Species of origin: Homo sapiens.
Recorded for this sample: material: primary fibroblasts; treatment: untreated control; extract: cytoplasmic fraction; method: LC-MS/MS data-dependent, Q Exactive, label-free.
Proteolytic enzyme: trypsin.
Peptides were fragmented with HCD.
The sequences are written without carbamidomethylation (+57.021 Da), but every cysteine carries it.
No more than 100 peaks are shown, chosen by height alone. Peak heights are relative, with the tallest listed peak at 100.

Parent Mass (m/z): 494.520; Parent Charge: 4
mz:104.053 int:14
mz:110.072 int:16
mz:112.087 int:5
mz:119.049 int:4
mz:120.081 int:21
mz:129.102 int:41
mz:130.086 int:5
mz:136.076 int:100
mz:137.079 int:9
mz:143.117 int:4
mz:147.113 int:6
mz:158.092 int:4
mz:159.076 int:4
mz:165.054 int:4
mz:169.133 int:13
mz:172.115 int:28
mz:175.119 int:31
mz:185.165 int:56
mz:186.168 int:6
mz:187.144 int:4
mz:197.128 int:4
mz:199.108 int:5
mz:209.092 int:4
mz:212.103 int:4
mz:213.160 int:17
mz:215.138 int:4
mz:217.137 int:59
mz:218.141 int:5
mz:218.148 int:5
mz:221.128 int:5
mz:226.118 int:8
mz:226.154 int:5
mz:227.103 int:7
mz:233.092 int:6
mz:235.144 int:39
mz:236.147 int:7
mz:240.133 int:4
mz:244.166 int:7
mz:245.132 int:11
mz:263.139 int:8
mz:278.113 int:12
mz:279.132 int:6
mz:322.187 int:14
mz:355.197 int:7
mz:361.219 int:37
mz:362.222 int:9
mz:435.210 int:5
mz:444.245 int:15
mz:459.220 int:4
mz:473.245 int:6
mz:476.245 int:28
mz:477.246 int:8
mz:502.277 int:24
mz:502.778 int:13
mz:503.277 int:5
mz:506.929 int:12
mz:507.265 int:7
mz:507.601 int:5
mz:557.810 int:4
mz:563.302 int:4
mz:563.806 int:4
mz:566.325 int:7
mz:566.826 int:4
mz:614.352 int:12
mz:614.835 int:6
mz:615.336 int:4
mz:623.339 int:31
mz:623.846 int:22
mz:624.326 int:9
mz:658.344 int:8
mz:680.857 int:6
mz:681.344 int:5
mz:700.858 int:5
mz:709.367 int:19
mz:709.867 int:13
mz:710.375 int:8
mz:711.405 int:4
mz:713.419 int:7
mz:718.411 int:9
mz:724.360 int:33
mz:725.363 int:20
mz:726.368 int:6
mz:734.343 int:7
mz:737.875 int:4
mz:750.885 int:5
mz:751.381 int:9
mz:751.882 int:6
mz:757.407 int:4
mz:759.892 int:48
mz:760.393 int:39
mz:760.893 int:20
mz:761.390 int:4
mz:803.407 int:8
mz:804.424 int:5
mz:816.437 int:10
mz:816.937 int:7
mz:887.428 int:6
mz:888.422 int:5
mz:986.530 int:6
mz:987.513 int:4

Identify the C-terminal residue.
It is arginine (R).

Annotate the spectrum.
| m/z | ion |
|---|---|
| 175.12 | y1 +R |
| 502.28 | y9^2 |
| 566.33 | y10^2 +K |
| 623.34 | y11^2 +N |
| 680.86 | y12^2 +D |
| 709.37 | y13^2 +G |
| 473.25 | y13^3 |
| 759.89 | y14^2 +T |
| 506.93 | y14^3 |
| 816.44 | y15^2 +I |
| 213.16 | b2 +VI |
| 158.09 | y1-NH3 |
| 658.34 | y5-NH3 |
| 757.41 | y6-NH3 |
| 986.53 | y9-NH3 |
| 557.81 | y10-NH3^2 |
| 614.84 | y11-NH3^2 |
| 700.86 | y13-NH3^2 |
| 750.89 | y14-H2O^2 |
| 751.38 | y14-NH3^2 |
| 185.17 | a2 |
| 104.05 | imm(M) |
| 112.09 | imm(R-NH3) |
| 186.17 | a2 iso1 |
| 502.78 | y9^2 iso1 |
| 503.28 | y9^2 iso2 |
| 507.27 | y14^3 iso1 |
| 507.60 | y14^3 iso2 |
| 566.83 | y10^2 iso1 |
| 615.34 | y11-NH3^2 iso1 |
| 623.85 | y11^2 iso1 |
| 709.87 | y13^2 iso1 |
| 710.38 | y13^2 iso2 |
| 751.88 | y14-NH3^2 iso1 |
| 760.39 | y14^2 iso1 |
| 760.89 | y14^2 iso2 |
| 761.39 | y14^2 iso3 |
| 816.94 | y15^2 iso1 |

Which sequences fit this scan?
- VIMITGDNKGTAVAICRR 0.99

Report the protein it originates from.
Sarcoplasmic/endoplasmic reticulum calcium ATPase 2 (ATP2A2, P16615), residues 620 to 637.

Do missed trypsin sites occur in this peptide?
Total missed: 2 (after K9 and R17).